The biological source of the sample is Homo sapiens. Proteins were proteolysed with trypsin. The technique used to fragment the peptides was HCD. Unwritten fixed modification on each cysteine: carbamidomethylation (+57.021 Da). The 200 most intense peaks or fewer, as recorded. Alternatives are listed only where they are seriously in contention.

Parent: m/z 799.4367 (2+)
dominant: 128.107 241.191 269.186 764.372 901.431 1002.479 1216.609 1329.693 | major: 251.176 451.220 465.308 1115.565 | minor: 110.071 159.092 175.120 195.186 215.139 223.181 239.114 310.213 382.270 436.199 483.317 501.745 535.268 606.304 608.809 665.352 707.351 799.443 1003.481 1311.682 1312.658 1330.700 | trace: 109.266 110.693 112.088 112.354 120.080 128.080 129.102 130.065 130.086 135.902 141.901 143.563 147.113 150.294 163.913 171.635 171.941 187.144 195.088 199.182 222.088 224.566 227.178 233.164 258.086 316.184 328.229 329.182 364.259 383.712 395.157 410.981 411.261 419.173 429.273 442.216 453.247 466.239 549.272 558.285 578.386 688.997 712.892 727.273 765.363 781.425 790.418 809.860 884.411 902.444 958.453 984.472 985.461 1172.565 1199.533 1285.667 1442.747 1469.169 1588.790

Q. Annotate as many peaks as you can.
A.
110.07: imm H
112.09: imm R-NH3
128.11: a1
175.12: y1
187.14: internal LT-CO
195.09: internal HG
199.18: internal IL-CO
215.14: internal LT
227.18: internal IL
239.11: internal TH
241.19: a2
251.18: b2-H2O
269.19: b2
316.18: internal TLT
329.18: internal GTAV
364.26: b3-H2O
382.27: b3
419.17: y3-NH3
429.27: internal LTLT
436.20: y3
442.22: y8-H2O^2
451.22: y8^2
453.25: internal TLTH
465.31: b4-H2O
483.32: b4
501.75: y9^2
535.27: y4
558.29: y10^2
578.39: b5-H2O
606.30: y5
608.81: y11^2
665.35: y12^2
707.35: y6
712.89: y13-H2O^2
764.37: y7
799.44: precursor^2
884.41: y8-NH3
901.43: y8
984.47: y9-H2O
985.46: y9-NH3
1002.48: y9
1003.48: y9 isotope
1115.57: y10
1216.61: y11
1311.68: y12-H2O
1312.66: y12-NH3
1329.69: y12
1330.70: y12 isotope

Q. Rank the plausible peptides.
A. [Acetyl]-LILTLTHGTAVCTR
Confidence in the match: 99%

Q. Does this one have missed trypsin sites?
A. Missed sites: 0.